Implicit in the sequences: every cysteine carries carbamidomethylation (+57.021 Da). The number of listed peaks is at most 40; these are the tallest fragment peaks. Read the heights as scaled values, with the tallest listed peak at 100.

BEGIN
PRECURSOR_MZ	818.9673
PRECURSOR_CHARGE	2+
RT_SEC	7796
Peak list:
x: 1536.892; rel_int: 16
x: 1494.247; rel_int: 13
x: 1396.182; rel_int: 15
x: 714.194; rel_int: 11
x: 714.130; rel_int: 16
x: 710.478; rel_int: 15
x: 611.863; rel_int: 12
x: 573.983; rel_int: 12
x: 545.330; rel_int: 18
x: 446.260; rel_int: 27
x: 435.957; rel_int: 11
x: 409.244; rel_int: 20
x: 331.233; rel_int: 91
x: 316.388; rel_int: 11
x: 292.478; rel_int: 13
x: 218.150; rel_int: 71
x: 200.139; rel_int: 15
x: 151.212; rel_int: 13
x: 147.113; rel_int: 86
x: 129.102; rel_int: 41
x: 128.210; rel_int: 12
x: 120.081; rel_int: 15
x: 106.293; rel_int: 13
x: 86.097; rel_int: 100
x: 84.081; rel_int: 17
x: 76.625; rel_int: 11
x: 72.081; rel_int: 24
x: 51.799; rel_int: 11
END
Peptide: (-17.03)-QLALALRDEVVDLAK
Reliability: 0.90
Mods: cyclisation to pyroglutamate on the N-terminus | Mass error: +0.3 ppm | Bond coverage: 6 of 14 | Protein match: 5-methyltetrahydropteroyltriglutamate--homocysteine S-methyltransferase (CNAG_01890, J9VXF1) | Precursor neutral mass: 1635.920 Da | Order taken from the database: Q1-L4, A5-V10
Ion assignments: [(86.097, "imm(L/I)"), (331.233, "y3"), (147.113, "y1"), (218.150, "y2"), (129.102, "y1-H2O"), (446.260, "y4"), (72.081, "imm(V)"), (409.244, "b4"), (545.330, "y5"), (84.081, "imm(K-NH3)"), (200.139, "y2-H2O")]

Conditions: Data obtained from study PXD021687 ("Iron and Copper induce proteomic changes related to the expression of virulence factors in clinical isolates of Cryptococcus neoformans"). Sample: Cryptococcus neoformans VNI. Recorded for this sample: strain: clinical isolate 2807 (VNI); material: cytoplasmic protein extract of yeast cells; medium: minimal medium. The proteins had been digested by trypsin. The peptides were measured on Q Exactive HF.